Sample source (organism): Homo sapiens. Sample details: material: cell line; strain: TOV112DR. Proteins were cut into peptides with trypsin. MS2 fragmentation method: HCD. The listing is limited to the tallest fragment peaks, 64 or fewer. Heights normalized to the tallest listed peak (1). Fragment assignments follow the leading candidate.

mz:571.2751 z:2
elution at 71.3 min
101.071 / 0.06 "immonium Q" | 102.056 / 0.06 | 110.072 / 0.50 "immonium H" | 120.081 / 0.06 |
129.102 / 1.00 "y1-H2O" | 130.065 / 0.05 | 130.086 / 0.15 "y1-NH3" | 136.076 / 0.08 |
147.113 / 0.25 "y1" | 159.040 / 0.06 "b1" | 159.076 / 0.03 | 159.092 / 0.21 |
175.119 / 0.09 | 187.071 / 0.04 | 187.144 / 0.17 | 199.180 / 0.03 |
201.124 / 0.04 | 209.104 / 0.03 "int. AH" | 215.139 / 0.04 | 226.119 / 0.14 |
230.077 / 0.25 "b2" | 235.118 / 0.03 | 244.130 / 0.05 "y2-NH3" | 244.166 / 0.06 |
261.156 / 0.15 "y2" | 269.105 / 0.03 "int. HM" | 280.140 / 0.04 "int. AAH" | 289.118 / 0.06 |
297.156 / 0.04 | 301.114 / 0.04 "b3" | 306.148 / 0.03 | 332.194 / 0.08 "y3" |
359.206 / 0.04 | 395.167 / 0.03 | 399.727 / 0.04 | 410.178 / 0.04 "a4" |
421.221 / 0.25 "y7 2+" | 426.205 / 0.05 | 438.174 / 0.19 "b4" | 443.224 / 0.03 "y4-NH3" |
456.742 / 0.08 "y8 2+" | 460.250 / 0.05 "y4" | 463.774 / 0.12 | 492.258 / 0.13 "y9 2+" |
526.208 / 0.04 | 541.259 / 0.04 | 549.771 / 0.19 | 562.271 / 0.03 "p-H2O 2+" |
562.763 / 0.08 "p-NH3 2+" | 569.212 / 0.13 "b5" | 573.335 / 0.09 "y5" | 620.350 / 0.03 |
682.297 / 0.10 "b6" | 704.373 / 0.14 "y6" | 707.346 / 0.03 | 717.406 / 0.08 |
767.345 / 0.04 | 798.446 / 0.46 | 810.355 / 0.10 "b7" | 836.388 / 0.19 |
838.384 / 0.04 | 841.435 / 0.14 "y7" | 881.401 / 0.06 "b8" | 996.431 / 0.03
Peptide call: [+43.0058]-DAAHMLQANK (confidence 99%)
Monoisotopic mass: 1140.5346 Da; Precursor error: +0.9 ppm; Intensity explained: 61%; Cleavages seen: 9 of 9; From protein: Sperm-associated antigen 7 (SPAG7, O75391); Measured neutral mass: 1140.536 Da